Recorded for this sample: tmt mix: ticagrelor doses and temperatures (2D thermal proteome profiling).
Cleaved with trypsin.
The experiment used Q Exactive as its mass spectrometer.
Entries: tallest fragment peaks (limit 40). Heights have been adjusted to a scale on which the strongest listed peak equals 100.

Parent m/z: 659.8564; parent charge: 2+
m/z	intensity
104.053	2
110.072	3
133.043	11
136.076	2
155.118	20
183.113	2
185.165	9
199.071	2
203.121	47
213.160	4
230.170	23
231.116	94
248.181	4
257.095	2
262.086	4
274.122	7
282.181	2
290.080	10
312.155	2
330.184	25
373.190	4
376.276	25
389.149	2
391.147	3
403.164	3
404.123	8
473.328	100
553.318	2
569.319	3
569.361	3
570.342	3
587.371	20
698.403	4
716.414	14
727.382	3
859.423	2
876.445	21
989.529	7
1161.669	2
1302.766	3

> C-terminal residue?
Lysine (K)

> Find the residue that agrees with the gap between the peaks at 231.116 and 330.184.
Difference 99.068, in line with valine (V) (residue mass 99.068).

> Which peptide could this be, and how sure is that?
1. VMVIC(cam)ENPK(tmt) (confidence 0.99)

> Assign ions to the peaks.
104.053 immonium M | 133.043 immonium C(cam) | 185.165 int(VI-CO) | 203.121 a2 | 213.160 int(VI) | 230.170 intact tag | 231.116 b2 | 262.086 int(C(cam)E-CO) | 274.122 int(IC(cam)) | 290.080 int(C(cam)E) | 330.184 b3 | 373.190 int(VIC(cam)) | 376.276 y1 | 403.164 int(IC(cam)E) | 404.123 int(C(cam)EN) | 473.328 y2 | 569.361 y3-H2O | 570.342 y3-NH3 | 587.371 y3 | 698.403 y4-H2O | 716.414 y4 | 859.423 y5-NH3 | 876.445 y5 | 989.529 y6

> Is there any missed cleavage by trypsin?
No, none.

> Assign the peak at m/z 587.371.
mz=587.371; ion=y3; description=the last 3 residues (NPK), charge 1+